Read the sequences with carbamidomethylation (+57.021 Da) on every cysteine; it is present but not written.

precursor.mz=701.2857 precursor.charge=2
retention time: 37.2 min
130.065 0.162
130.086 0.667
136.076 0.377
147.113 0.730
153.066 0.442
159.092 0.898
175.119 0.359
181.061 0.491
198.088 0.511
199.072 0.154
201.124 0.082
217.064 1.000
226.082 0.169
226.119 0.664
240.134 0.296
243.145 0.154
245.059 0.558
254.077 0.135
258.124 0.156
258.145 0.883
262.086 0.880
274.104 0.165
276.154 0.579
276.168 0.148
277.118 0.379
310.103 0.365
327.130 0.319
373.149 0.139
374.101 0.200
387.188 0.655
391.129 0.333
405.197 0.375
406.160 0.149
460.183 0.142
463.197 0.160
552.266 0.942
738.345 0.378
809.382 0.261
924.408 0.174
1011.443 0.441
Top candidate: M[+15.9949]NESDAWFEEK - 99%
Elemental formula: C60H84N14O23S
Calculated monoisotopic mass: 1400.5554 Da
Mass error: +1.0 ppm
Explained intensity: 69%
Cleavages seen: 9 of 10
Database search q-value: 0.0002
Marked peaks: y1+ = 147.113 | y2+ = 276.154 | y3+ = 405.197 | y4+ = 552.266 | y5+ = 738.345 | y6+ = 809.382 | y7+ = 924.408 | y8+ = 1011.443 | b2+ = 262.086 | b3+ = 391.129 | y1-NH3+ = 130.086 | y2-H2O+ = 258.145 | y3-H2O+ = 387.188 | b2-CH4SO+ = 198.088 | b2-NH3+ = 245.059 | b3-CH4SO+ = 327.130 | b3-NH3+ = 374.101 | int(AW) = 258.124 | int(SDA) = 274.104 | int(FE) = 277.118 | int(DAW) = 373.149 | int(FEE) = 406.160 | int(SDAW) = 460.183 | int(WFE) = 463.197 | imm W = 159.092

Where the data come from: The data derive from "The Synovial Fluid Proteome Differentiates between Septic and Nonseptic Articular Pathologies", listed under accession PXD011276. The sample analysed here came from Equus caballus. Synovial fluid treated with hyaluronidase, low-abundance proteins enriched with ProteoMiner beads, on-bead trypsin digestion with RapiGest; nano-LC C18 2 h gradient, Q Exactive HF positive DDA top12 HCD; Progenesis QI label-free quantification. Experimental condition: material: synovial fluid; health: healthy; collection: post mortem, abattoir; extract: ProteoMiner low-abundance protein enrichment, on-bead tryptic digest. enzyme=trypsin.